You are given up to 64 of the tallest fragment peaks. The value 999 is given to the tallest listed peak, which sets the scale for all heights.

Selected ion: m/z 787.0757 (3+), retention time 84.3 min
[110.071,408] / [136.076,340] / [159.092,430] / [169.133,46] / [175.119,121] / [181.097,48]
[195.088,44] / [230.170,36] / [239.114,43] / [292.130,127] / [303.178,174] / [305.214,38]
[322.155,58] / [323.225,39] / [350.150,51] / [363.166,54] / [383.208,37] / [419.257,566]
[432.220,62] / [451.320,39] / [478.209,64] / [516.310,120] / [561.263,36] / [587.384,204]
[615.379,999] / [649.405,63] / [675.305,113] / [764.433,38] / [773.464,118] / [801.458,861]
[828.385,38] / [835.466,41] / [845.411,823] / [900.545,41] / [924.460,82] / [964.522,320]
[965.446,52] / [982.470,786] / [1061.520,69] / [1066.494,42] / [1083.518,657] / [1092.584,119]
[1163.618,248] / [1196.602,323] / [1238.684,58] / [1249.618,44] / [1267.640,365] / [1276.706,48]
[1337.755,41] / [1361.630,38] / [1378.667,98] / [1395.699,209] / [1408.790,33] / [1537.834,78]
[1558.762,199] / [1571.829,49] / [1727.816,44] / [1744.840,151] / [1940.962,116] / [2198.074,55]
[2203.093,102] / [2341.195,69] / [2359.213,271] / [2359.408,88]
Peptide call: [TMTpro]-NPVWYQALTHGLNEEQR (confidence 0.99)
Mods: a TMTpro tag on the N-terminus
Molecular formula: C99[13C]7H160N28[15N]2O31
Calculated mass: 2358.2041 Da
Precursor error: +0.5 ppm
Explained intensity: 90%
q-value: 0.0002
Protein: Importin 7 (Predicted), isoform CRA_c (Ipo7, A6I801)
Residues whose order the peaks leave open: none
Interpreted peaks:
175.119  y1
303.178  y2
432.220  y3
561.263  y4
675.305  y5
845.411  y7
982.470  y8
1083.518  y9
1196.602  y10
1267.640  y11
1395.699  y12
1558.762  y13
1744.840  y14
1940.962  y16
419.257  b1
516.310  b2
615.379  b3
801.458  b4
964.522  b5
1092.584  b6
1163.618  b7
1276.706  b8
1571.829  b11
828.385  y7-NH3
965.446  y8-NH3
1066.494  y9-NH3
1249.618  y11-H2O
1378.667  y12-NH3
1727.816  y14-NH3
587.384  a3
773.464  a4
2359.213  prec
195.088  int HG
239.114  int TH
292.130  int YQ
322.155  int WY-CO
350.150  int WY
363.166  int YQA
383.208  int PVW
478.209  int WYQ
110.071  immonium H
136.076  immonium Y
159.092  immonium W
305.214  whole tag

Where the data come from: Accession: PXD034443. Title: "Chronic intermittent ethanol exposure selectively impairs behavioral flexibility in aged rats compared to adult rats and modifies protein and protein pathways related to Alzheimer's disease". Species: Rattus norvegicus. The sample: material: hippocampus; time: young adult (8 weeks old at start); tmt mix: ethanol gavage and water gavage rats; fraction: 8. Proteins were cut into peptides with trypsin. MS used: Q Exactive HF.